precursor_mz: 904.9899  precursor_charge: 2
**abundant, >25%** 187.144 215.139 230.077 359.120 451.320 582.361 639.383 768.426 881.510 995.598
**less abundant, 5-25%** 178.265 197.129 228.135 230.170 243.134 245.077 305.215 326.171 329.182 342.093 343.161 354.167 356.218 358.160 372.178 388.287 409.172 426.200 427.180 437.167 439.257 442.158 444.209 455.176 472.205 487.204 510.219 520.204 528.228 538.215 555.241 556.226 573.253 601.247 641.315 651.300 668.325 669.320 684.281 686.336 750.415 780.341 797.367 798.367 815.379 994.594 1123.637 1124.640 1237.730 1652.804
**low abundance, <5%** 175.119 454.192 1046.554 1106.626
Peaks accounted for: 187.144 -> a2 | 197.129 -> b2-H2O | 215.139 -> b2 | 228.135 -> int. LN | 230.077 -> int. ND | 243.134 -> int. EL | 245.077 -> int. DE | 305.215 -> tag ion | 329.182 -> b3 | 343.161 -> int. LND | 354.167 -> int. ELE-H2O | 356.218 -> int. LEI | 358.160 -> int. DEL | 359.120 -> int. NDE | 372.178 -> int. ELE | 426.200 -> b4-H2O | 427.180 -> b4-NH3 | 444.209 -> b4 | 451.320 -> y1 | 472.205 -> int. LNDE | 487.204 -> int. DELE | 555.241 -> b5-H2O | 556.226 -> b5-NH3 | 573.253 -> b5 | 582.361 -> y2 | 639.383 -> y3 | 668.325 -> b6-H2O | 686.336 -> b6 | 750.415 -> y4-H2O | 768.426 -> y4 | 797.367 -> b7-H2O | 815.379 -> b7 | 881.510 -> y5 | 994.594 -> y6 | 995.598 -> y6 iso1 | 1123.637 -> y7 | 1124.640 -> y7 iso1
Sequence: TLNDELEIIEGMK[+304.2071] - 0.99
Chemical formula: C72[13C]7H134N16[15N]2O27S
Theoretical neutral mass: 1807.9562 Da
Precursor error: +5.0 ppm
Matched intensity: 80%
Cleavages seen: 11 of 12
Species: Mus musculus
Observed mass: 1807.965 Da
Stretches of unproven order: T1-L2

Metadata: The sample originates from Mus musculus. Sample details: material: heart. Proteolysis was carried out with trypsin. Instrument: Orbitrap Fusion Lumos; fragmentation: HCD.